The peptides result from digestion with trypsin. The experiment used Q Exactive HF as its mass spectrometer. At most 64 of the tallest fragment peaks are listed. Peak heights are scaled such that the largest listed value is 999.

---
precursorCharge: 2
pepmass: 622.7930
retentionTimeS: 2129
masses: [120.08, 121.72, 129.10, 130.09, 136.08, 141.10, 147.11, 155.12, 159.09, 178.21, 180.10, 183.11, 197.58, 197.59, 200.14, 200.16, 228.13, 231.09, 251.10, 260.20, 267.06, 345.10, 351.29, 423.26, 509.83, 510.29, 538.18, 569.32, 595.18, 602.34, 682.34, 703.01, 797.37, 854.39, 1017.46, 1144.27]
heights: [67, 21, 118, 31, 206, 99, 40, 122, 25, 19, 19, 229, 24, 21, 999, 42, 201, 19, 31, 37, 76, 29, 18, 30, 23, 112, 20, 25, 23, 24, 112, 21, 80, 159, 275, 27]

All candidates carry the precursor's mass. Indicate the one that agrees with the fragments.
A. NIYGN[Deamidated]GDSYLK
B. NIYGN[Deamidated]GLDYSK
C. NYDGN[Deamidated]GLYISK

Option A: NIYGN[Deamidated]GDSYLK.

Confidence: high, 99%
Identified fragments: y1-H2O 129.10; y1-NH3 130.09; Y immonium 136.08; y1 147.11; a2 200.14; b2 228.13; internal SY 251.10; y2 260.20; internal GN[Deamidated]GD 345.10; y3 423.26; y4 510.29; y6 682.34; y7 797.37; y8 854.39; y9 1017.46